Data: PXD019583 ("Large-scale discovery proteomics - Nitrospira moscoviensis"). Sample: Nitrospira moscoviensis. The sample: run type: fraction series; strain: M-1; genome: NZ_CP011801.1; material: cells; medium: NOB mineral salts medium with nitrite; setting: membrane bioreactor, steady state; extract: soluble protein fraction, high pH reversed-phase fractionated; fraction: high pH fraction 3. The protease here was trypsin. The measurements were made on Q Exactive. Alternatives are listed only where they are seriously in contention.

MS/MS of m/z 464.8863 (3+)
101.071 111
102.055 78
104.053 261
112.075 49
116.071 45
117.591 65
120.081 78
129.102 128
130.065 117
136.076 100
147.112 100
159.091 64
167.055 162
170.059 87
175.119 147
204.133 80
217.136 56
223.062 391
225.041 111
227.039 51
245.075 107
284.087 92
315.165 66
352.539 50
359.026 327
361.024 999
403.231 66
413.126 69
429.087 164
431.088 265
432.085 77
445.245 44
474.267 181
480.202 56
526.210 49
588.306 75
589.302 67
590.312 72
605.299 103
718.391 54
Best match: EGDEIMLMAAQGK (prob. 99%)
Modified residues: none; Monoisotopic mass: 1391.6425 Da; Precursor mass error: -3.9 ppm; Matched intensity: 27%; Protein's organism: Nitrospira moscoviensis; Observed mass: 1391.637 Da; Order not shown by the fragments: E1-M6, A10-Q11
Ion assignments: 101.07 (imm. Q) | 102.06 (a1) | 104.05 (imm. M) | 129.10 (y1-H2O) | 147.11 (y1) | 204.13 (y2) | 284.09 (b3-H2O) | 315.17 (y3-NH3) | 403.23 (y4) | 413.13 (b4-H2O) | 474.27 (y5) | 526.21 (b5-H2O) | 605.30 (y6) | 718.39 (y7)